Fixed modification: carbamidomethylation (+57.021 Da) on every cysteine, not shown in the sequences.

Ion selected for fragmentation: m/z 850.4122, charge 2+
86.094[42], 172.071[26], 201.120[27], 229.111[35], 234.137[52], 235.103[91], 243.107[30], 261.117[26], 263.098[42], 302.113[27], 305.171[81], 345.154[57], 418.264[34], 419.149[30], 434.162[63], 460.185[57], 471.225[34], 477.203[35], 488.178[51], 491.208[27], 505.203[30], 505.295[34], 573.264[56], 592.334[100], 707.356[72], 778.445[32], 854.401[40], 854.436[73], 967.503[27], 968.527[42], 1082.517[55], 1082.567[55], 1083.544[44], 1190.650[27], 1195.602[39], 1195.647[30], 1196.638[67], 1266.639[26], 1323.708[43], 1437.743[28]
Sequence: DFNGALDLFDSSIASK 99%
PTMs: none; Elemental formula: C75H114N18O27; Calculated mass: 1698.8101 Da; Measured neutral mass: 1698.810 Da
Annotated peaks: 86.094 = imm(L/I), 172.071 = int. NG, 201.120 = int. SI, 234.137 = y(2)+, 235.103 = a(2)+, 243.107 = int. NGA, 263.098 = b(2)+, 305.171 = y(3)+, 418.264 = y(4)+, 434.162 = b(4)+, 477.203 = a(5)+, 488.178 = b(5)-NH3+, 491.208 = int. DLFD, 505.203 = b(5)+, 505.295 = y(5)+, 592.334 = y(6)+, 707.356 = y(7)+, 854.436 = y(8)+, 967.503 = y(9)+, 1082.517 = y(10)+, 1195.602 = y(11)+, 1266.639 = y(12)+, 1323.708 = y(13)+, 1437.743 = y(14)+

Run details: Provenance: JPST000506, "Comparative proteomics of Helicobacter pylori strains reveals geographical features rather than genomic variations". Experimental condition: organism: Helicobacter pylori. Proteins were subjected to digestion with trypsin.